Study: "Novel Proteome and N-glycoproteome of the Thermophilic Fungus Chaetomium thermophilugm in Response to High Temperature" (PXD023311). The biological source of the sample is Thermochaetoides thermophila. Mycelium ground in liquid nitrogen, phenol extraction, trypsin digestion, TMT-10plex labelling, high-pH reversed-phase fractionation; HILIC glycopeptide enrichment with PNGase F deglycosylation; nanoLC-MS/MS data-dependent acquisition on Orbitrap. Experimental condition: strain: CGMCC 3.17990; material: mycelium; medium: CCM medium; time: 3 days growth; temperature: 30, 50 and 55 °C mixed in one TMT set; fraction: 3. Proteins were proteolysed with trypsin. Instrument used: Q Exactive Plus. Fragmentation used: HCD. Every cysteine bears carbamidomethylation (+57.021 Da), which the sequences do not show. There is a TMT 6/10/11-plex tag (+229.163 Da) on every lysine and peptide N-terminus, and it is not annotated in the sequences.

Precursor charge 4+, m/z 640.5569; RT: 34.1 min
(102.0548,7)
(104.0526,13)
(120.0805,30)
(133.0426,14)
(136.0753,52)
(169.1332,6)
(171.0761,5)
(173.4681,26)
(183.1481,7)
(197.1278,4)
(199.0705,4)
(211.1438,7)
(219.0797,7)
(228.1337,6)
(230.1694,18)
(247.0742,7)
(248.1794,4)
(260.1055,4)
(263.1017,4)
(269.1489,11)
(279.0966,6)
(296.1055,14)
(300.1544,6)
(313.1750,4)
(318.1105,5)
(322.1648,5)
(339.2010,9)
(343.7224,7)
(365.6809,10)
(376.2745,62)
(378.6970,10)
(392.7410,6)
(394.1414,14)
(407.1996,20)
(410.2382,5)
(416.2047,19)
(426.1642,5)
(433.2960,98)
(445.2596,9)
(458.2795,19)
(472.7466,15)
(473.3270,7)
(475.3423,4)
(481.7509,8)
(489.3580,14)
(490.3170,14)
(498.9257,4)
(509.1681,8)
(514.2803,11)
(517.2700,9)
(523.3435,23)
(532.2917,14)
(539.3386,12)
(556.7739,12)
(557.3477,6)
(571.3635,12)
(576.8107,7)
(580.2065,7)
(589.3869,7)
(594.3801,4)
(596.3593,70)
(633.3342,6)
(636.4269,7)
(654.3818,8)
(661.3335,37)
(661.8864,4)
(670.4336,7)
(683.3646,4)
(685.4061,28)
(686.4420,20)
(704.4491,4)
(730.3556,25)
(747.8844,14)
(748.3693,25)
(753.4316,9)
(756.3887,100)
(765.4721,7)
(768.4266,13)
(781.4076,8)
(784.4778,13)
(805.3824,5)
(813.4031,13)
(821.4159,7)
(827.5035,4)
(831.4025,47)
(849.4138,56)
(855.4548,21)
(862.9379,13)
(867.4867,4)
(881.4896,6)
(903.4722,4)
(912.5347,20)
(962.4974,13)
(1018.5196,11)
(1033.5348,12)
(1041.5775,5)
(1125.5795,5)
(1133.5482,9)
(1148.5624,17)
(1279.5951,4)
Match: AGSSESTLADMFDYVCYGK (99%)
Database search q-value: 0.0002
Source protein: DNA-directed RNA polymerases I, II, and III subunit RPABC3 (CTHT_0033930, G0S625)
Protein's organism: Chaetomium thermophilum
Fragment matches: 376.27: y1, 433.30: y2, 596.36: y3, 756.39: y4, 378.70: y4 2+, 855.45: y5, 1018.52: y6, 1133.55: y7, 445.26: b3, 532.29: b4, 661.33: b5, 748.37: b6, 849.41: b7, 962.50: b8, 1033.53: b9, 1148.56: b10, 1279.60: b11, 514.28: b4-H2O, 730.36: b6-H2O, 831.40: b7-H2O, 633.33: a5, 821.42: a7, 219.08: internal DM-CO, 247.07: internal DM, 260.11: internal VC, 263.10: internal FD, 279.10: internal DY, 300.15: internal LAD, 318.11: internal ADM, 394.14: internal DMF, 426.16: internal FDY, 509.17: internal DMFD, 102.05: immonium E, 104.05: immonium M, 120.08: immonium F, 133.04: immonium C(cam), 136.08: immonium Y, 230.17: whole tag
Likely interfering peptide: VDLLNQEIEFLK, charge 3, m/z 640.38; its peaks: 489.36: y2, 557.35: b3, 636.43: y3, 670.43: b4, 765.47: y4, 784.48: b5, 912.53: b6, 1041.58: b7